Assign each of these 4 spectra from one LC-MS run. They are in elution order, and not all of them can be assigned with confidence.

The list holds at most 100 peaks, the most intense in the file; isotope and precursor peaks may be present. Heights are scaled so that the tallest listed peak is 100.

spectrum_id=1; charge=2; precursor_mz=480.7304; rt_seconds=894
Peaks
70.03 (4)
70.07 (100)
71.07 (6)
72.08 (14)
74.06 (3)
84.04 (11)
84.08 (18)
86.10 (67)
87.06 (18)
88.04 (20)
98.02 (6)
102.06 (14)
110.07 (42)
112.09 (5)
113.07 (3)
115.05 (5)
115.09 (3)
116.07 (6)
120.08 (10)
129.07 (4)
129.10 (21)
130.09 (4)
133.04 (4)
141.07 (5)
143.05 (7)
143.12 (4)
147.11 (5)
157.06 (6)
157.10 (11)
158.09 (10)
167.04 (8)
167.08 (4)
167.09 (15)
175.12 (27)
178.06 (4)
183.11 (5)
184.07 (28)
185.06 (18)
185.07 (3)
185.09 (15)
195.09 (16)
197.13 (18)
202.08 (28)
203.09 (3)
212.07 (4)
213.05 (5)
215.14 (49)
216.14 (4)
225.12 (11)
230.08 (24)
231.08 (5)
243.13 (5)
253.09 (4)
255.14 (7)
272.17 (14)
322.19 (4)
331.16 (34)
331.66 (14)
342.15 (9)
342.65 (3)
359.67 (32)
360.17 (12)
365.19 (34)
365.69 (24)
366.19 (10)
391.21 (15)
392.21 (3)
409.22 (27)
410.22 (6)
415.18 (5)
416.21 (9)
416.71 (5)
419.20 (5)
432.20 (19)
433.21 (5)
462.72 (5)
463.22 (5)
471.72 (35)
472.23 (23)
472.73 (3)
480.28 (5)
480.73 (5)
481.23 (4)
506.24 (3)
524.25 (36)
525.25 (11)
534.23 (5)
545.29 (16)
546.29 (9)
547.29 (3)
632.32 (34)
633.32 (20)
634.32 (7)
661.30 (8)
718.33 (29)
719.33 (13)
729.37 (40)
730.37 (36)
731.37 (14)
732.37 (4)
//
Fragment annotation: Imm-P (70.07); Imm-L/I (86.10); y6 (729.37); y6 isotope (730.37); y5 (632.32); y6++ (365.19); a2 (202.08); y1 (175.12); y6++ isotope (365.69); b2 (230.08); Imm-D (88.04); y5 isotope (633.32); y3 (432.20); a1 (87.06); y4 (545.29); y6 2nd isotope (731.37); y2 (272.17); y6++ 2nd isotope (366.19); y1-NH3 (158.09); y4 isotope (546.29); y5 2nd isotope (634.32); y2-NH3 (255.14); Imm-P isotope (71.07); b2-NH3 (213.05); y3 isotope (433.21); Imm-R-NH3 (112.09); y3-NH3 (415.18); b2 isotope (231.08); b2-H2O (212.07); y6 3rd isotope (732.37); Imm-C(cam) (133.04); a2 isotope (203.09); y4 2nd isotope (547.29)
Peptide matches: {"NDPSIC[+57.0215]PR picked at isotope +2": "99%"}
Taxon: Acetivibrio thermocellus; Observed mass: 959.446 Da (M+2 peak)

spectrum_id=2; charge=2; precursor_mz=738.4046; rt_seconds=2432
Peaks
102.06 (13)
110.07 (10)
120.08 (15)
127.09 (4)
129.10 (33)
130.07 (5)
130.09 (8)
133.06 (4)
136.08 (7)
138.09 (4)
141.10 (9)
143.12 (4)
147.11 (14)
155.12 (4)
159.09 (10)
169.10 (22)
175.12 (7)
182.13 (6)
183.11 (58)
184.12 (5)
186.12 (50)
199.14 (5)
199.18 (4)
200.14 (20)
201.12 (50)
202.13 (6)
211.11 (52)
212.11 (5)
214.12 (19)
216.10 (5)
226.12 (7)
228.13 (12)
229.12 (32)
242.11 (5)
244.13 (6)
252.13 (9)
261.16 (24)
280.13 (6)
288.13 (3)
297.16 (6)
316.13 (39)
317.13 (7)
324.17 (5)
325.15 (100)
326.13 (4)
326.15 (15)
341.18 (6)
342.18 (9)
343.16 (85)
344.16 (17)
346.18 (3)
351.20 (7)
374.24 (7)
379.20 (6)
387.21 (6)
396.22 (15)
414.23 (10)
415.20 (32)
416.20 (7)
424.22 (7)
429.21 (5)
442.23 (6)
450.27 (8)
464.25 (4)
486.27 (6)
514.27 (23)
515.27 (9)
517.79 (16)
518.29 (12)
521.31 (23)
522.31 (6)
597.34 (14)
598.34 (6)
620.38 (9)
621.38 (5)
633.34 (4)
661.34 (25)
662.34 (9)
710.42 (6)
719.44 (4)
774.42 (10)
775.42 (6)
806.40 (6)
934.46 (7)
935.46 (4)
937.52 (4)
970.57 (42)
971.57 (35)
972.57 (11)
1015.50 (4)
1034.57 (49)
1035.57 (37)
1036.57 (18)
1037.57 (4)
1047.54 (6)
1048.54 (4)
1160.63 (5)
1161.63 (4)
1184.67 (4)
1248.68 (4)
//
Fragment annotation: b3-H2O (325.15); b3 (343.16); b2-NH3 (211.11); y9 (1034.57); y9-CH4SO (970.57); internal PAM[+15.9949] (316.13); y9 isotope (1035.57); y9-CH4SO isotope (971.57); y1-H2O (129.10); internal VPAM[+15.9949] (415.20); internal PAM[+15.9949]VVF (661.34); y2 (261.16); internal PAM[+15.9949]VV (514.27); y4 (521.31); a2 (200.14); y9 2nd isotope (1036.57); b3 isotope (344.16); y9++ (517.79); b3-H2O isotope (326.15); Imm-F (120.08); y1 (147.11); b2 (228.13); y9++ isotope (518.29); y9-CH4SO 2nd isotope (972.57); a4 (414.23); internal PAM[+15.9949]VVF isotope (662.34); y5 (620.38); internal PAM[+15.9949]VV isotope (515.27); y1-NH3 (130.09); internal VPAM[+15.9949] isotope (416.20); internal PAM[+15.9949] isotope (317.13); y3 (374.24); b4-H2O (424.22); b4 (442.23); y2-NH3 (244.13); y4 isotope (522.31); b2-NH3 isotope (212.11); y5 isotope (621.38); y6 (719.44); y8 (937.52); y9 3rd isotope (1037.57); b3-NH3 (326.13); y11-CH4SO (1184.67); internal M[+15.9949]VV (346.18)
Peptide matches: {"QVN[+0.9840]VPAM[+15.9949]VVFINK": "65%", "Q[+0.9840]VNVPAM[+15.9949]VVFINK": "30%"}
Too few site-determining ions to place the modification firmly.
Taxon: Coprothermobacter proteolyticus; Observed mass: 1474.795 Da

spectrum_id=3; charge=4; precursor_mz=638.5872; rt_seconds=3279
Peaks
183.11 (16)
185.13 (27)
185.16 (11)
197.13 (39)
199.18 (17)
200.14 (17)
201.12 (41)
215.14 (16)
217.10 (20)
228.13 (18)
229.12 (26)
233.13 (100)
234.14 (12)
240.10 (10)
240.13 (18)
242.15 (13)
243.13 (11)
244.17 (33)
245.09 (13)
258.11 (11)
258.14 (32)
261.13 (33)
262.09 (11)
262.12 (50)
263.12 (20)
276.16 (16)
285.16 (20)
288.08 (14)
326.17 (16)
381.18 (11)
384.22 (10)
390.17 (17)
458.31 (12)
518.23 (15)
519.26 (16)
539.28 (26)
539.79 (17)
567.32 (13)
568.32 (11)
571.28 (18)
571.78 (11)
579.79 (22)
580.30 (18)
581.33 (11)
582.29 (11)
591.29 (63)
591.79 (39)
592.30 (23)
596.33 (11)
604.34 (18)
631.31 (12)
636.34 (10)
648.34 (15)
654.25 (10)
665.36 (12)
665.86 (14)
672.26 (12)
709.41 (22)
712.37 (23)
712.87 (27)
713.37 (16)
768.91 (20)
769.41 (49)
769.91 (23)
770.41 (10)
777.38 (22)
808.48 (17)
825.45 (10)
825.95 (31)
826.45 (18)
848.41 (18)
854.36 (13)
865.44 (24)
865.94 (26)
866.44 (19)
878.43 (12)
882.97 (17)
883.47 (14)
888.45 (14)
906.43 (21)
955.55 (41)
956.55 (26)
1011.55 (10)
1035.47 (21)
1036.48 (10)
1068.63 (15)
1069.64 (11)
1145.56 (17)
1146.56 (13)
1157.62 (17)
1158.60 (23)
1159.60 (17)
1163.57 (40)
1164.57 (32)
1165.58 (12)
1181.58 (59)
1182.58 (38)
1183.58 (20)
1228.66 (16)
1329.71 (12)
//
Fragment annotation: a2 (233.13); y10++ (591.29); y10 (1181.58); y10-H2O (1163.57); y10++ isotope (591.79); b2-CH4SO (197.13); y10 isotope (1182.58); b2 (261.13); y2-H2O (258.14); y10-H2O isotope (1164.57); y10++ 2nd isotope (592.30); b10++ (579.79); internal GNI (285.16); y10 2nd isotope (1183.58); b10++ isotope (580.30); b10-NH3++ (571.28); b3 (390.17); y2 (276.16); b3-CH4SO (326.17); y4 (519.26); b4 (518.23); b7 (888.45); y7-H2O (854.36); b5-CH4SO (567.32); a2 isotope (234.14); y5 (672.26); y10-H2O 2nd isotope (1165.58); b5 (631.31); y10-H2O++ (582.29); b10-NH3++ isotope (571.78); internal VGNI (384.22); b11++ (636.34); y5-H2O (654.25)
Peptide matches: {"M[+15.9949]IEQLKEVGNIVPVISIEGWEK and an aluminium ion in place of three protons (+23.958 Da), position not fixed by the fragments": "90%"}
Taxon: Coprothermobacter proteolyticus; Observed mass: 2550.320 Da

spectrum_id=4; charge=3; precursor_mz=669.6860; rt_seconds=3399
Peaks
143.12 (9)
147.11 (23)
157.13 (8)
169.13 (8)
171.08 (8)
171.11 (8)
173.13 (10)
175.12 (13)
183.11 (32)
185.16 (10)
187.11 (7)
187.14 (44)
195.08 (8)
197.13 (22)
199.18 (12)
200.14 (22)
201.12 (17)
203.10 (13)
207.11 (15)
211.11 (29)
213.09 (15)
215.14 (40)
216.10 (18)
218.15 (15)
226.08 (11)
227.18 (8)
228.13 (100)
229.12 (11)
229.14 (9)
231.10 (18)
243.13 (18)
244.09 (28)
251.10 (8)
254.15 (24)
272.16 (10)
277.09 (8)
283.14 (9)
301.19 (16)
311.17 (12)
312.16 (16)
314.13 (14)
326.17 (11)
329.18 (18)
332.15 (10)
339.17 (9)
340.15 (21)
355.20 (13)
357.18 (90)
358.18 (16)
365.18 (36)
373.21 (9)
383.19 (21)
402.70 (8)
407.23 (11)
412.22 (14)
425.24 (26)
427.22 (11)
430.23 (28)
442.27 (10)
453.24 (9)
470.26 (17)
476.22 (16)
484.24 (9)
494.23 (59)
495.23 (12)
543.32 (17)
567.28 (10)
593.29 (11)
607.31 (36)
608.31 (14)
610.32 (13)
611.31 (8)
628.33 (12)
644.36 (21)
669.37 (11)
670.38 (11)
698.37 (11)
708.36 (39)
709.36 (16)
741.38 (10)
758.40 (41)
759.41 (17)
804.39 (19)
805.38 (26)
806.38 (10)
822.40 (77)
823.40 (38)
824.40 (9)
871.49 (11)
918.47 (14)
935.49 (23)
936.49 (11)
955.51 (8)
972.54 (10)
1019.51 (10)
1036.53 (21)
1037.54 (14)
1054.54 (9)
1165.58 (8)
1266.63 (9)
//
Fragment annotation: b2 (228.13); b3 (357.18); y7 (822.40); y4 (494.23); internal TL-CO (187.14); y7-CH4SO (758.40); internal TL (215.14); y6 (708.36); y7 isotope (823.40); y5 (607.31); y3 (365.18); b2-NH3 (211.11); internal NQ[+0.9840] (244.09); y4-CH4SO (430.23); y7-NH3 (805.38); internal IGT-H2O (254.15); y1 (147.11); y8 (935.49); internal TL-H2O (197.13); a2 (200.14); y6-CH4SO (644.36); b3-NH3 (340.15); y9 (1036.53); y7-H2O (804.39); internal TE (231.10); internal NT (216.10); a3 (329.18); internal Q[+0.9840]I (243.13); b4 (470.26); y2-NH3 (201.12); y5-CH4SO (543.32); y7-CH4SO isotope (759.41); y3-CH4SO (301.19); b3 isotope (358.18); y4-H2O (476.22); y6 isotope (709.36); internal TE-H2O (213.09); y2 (218.15); y9 isotope (1037.54); y8-NH3 (918.47); internal TET-H2O (314.13); y5 isotope (608.31); internal TE-CO (203.10); b6-H2O (610.32); y4 isotope (495.23); b6 (628.33); y8 isotope (936.49); y8-CH4SO (871.49); y9-NH3 (1019.51); a4 (442.27); y7-NH3 isotope (806.38); internal TET (332.15); internal IGT (272.16); y9-CH4SO (972.54); b2 isotope (229.14); b10-H2O (1054.54); internal GTLT (373.21); y7 2nd isotope (824.40); internal IG-CO (143.12); y11 (1266.63); b4-NH3 (453.24); b3-H2O (339.17); b6-NH3 (611.31); y10 (1165.58); y7-H2O++ (402.70); internal IG (171.11); internal EM[+15.9949] (277.09)
Peptide matches: {"LNQ[+0.9840]IGTLTETLNTIEM[+15.9949]AK": "90%", "LN[+0.9840]QIGTLTETLNTIEM[+15.9949]AK": "5%"}
Too few site-determining ions to place the modification firmly.
Error: +6.0 ppm; Taxon: Tepidimicrobium xylanilyticum; Observed mass: 2006.036 Da

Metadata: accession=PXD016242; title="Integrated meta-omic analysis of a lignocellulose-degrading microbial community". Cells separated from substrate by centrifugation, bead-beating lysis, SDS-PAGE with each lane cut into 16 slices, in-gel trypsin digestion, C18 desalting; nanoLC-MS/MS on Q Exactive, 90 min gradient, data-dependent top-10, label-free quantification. The proteins had been digested by trypsin. Data were collected with HCD fragmentation on Q Exactive.